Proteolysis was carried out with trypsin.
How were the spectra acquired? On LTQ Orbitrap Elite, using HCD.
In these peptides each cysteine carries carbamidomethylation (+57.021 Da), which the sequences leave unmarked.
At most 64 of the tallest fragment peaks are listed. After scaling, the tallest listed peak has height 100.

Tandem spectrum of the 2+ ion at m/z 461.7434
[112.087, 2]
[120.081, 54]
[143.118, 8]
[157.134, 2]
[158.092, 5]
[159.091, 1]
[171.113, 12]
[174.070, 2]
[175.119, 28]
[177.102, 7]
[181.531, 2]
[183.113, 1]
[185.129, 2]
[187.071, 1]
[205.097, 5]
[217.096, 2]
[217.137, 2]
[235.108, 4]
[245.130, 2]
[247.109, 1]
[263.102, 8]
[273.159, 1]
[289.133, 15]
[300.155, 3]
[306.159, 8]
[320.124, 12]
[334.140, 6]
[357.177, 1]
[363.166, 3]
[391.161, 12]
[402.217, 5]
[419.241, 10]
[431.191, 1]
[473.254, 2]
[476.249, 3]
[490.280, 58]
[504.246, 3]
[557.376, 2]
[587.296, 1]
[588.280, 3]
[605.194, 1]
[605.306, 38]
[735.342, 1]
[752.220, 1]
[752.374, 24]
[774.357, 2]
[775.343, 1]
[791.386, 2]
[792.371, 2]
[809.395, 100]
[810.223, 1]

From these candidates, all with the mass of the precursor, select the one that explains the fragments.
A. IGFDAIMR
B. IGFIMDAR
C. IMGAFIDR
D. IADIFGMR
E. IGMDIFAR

A
In terms of matched b and y ions, the counts are 9 for A, 5 for B, 3 for C, 5 for D and 4 for E.

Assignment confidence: very strong, 99%
Assignments: y1 = 175.12, y2 = 306.16, y3 = 419.24, y4 = 490.28, y5 = 605.31, y6 = 752.37, y7 = 809.40, b2 = 171.11, b5 = 504.25, y1-NH3 = 158.09, y2-NH3 = 289.13, y3-NH3 = 402.22, y4-NH3 = 473.25, y5-H2O = 587.30, y5-NH3 = 588.28, y6-NH3 = 735.34, y7-H2O = 791.39, y7-NH3 = 792.37, a2 = 143.12, a5 = 476.25, internal AI-CO = 157.13, internal GF-CO = 177.10, internal AI = 185.13, internal DA = 187.07, internal GF = 205.10, internal IM-CO = 217.14, internal FD-CO = 235.11, internal IM = 245.13, internal FD = 263.10, internal DAI = 300.16, internal GFD = 320.12, internal FDA = 334.14, internal GFDA = 391.16, imm R-NH3 = 112.09, imm F = 120.08